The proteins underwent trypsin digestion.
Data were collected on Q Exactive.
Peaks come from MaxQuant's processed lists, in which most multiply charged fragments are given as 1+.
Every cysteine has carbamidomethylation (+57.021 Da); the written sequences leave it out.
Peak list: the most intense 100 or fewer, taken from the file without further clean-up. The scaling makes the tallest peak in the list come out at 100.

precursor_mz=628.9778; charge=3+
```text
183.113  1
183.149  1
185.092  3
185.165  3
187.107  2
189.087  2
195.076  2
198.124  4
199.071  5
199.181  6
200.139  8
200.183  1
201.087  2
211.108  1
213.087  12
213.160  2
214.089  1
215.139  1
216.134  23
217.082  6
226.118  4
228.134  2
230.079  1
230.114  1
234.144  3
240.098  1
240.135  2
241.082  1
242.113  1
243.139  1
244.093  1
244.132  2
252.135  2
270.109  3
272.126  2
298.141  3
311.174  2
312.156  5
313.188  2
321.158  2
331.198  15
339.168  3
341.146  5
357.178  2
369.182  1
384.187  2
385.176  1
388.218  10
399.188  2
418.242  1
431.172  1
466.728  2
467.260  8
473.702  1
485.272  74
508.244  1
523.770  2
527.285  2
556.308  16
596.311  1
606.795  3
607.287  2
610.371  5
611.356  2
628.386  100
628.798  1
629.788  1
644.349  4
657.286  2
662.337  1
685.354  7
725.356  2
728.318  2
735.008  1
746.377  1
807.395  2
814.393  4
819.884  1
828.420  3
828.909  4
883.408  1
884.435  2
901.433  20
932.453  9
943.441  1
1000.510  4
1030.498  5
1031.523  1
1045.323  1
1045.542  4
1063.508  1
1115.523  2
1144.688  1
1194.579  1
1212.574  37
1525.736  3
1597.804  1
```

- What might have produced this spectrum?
  AAESVSKPDVSEEAPGPSK [secure]

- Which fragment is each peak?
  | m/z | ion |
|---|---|
| 234.144 | y2 |
| 331.198 | y3 |
| 388.218 | y4 |
| 485.272 | y5 |
| 243.139 | y5^2 |
| 556.308 | y6 |
| 685.354 | y7 |
| 814.393 | y8 |
| 901.433 | y9 |
| 1000.510 | y10 |
| 1115.523 | y11 |
| 1212.574 | y12 |
| 606.795 | y12^2 |
| 807.395 | y16^2 |
| 272.126 | b3 |
| 216.134 | y2-H2O |
| 313.188 | y3-H2O |
| 467.260 | y5-H2O |
| 399.188 | y8-NH3^2 |
| 883.408 | y9-H2O |
| 1194.579 | y12-H2O |
| 662.337 | y13-NH3^2 |
| 341.146 | b4-H2O |
| 244.132 | a3 |
| 185.092 | int. PS |
| 187.107 | int. SV |
| 189.087 | int. ES-CO |
| 199.071 | int. ES-H2O |
| 201.087 | int. AE |
| 213.087 | int. PD |
| 217.082 | int. ES |
| 226.118 | int. APG |
| 242.113 | int. GPS |
| 252.135 | int. PGP |
| 298.141 | int. EAP |
| 312.156 | int. PDV |
| 339.168 | int. PGPS |
| 214.089 | int. PD iso1 |

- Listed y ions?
  y2, y3, y4, y5, y6, y7, y8, y9, y10, y11, y12 and y16.

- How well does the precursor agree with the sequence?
  Against the calculated m/z of 628.9777, the error is +0.2 ppm.